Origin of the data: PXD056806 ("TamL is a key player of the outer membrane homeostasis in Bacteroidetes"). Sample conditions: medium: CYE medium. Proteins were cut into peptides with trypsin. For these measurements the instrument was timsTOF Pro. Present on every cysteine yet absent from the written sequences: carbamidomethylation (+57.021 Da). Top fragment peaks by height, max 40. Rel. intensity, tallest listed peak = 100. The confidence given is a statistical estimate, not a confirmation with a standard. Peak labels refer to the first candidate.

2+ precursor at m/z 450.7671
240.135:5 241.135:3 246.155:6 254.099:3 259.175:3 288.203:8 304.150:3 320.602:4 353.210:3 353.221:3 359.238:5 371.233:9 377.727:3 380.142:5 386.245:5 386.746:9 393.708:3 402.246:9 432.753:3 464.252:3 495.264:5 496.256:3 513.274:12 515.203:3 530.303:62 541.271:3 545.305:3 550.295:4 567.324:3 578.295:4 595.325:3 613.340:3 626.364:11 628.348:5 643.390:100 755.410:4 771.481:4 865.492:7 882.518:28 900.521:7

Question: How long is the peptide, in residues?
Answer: A total of 7 residues.

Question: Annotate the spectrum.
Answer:
mz,ion
240.14,b2-H2O
288.20,y2
353.22,b3-H2O
371.23,b3
377.73,y6-NH3(2+)
386.25,y6(2+)
402.25,y3
513.27,y4-NH3
530.30,y4
595.33,b5-H2O
626.36,y5-NH3
643.39,y5
771.48,y6
900.52,precursor

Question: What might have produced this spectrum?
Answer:
1. EKLQNLR (0.98)

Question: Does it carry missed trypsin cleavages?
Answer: Yes, 1: after K2.